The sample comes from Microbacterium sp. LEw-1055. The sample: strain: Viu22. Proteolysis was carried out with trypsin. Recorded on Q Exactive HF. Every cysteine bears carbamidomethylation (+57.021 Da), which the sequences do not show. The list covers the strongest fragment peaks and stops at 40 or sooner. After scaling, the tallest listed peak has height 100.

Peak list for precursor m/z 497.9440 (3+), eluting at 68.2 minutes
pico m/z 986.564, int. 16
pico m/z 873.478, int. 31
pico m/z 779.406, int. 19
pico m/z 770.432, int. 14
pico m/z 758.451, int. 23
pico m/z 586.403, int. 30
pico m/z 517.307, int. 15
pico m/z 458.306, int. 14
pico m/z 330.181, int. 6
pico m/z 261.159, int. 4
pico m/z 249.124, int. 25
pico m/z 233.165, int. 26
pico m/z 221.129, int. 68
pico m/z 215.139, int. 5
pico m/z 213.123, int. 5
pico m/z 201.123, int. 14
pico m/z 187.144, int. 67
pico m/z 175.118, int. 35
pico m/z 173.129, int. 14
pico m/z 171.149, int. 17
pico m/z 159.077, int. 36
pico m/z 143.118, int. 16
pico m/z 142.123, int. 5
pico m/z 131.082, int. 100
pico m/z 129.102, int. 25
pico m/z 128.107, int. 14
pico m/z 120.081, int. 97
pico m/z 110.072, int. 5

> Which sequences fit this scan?
SAVTFIDGDKGILR (almost certain)

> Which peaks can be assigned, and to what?
a2 (131.082); imm. F (120.081); internal TF-CO (221.129); b2 (159.077); y1 (175.118); y8 (873.478); y5 (586.403); internal FI-CO (233.165); internal TF (249.124); y7 (758.451); y9 (986.564); internal VT-CO (173.129); y4 (458.306); internal VT (201.123); internal FI (261.159)

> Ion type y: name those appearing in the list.
y1, y4, y5, y7, y8 and y9.

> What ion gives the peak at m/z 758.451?
The signal at m/z 758.451 corresponds to y7, namely the last 7 residues (GDKGILR), charge 1+.

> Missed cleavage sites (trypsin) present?
Total missed: 1 (after K10).